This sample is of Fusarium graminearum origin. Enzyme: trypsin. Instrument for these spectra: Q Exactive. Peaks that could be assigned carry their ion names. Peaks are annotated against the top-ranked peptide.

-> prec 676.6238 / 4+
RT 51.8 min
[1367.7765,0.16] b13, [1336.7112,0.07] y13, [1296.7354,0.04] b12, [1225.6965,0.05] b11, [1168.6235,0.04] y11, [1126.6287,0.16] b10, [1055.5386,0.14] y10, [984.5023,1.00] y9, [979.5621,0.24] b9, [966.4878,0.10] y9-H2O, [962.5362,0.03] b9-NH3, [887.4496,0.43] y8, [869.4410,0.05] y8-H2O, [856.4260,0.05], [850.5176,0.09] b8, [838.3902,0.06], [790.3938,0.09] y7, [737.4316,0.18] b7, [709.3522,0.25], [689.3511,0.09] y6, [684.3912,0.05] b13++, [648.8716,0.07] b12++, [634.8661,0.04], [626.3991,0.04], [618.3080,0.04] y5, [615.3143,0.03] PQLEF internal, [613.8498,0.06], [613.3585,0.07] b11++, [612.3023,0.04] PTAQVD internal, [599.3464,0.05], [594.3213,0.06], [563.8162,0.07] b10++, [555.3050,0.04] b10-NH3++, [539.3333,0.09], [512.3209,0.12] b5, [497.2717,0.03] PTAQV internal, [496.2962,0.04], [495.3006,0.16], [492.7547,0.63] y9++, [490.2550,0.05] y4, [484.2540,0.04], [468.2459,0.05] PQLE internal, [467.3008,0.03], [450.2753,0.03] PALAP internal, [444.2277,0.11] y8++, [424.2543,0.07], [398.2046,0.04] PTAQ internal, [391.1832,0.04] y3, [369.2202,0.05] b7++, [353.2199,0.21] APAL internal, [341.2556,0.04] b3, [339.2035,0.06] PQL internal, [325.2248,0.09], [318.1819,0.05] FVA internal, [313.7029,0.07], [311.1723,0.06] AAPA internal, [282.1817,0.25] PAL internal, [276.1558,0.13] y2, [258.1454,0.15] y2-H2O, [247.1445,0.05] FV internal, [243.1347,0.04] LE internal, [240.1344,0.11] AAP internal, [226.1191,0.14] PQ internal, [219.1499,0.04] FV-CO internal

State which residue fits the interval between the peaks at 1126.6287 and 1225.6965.
Measured gap 99.0678 versus residue mass 99.0684: a match to valine (V).

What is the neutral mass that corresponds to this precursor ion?
Computed: 2702.466 Da. Method: (m/z − 1.00728) × 4.

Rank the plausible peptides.
KLVGNPQLEFVAAPALAPPTAQVDEK
Probability: 99%
Runners-up: none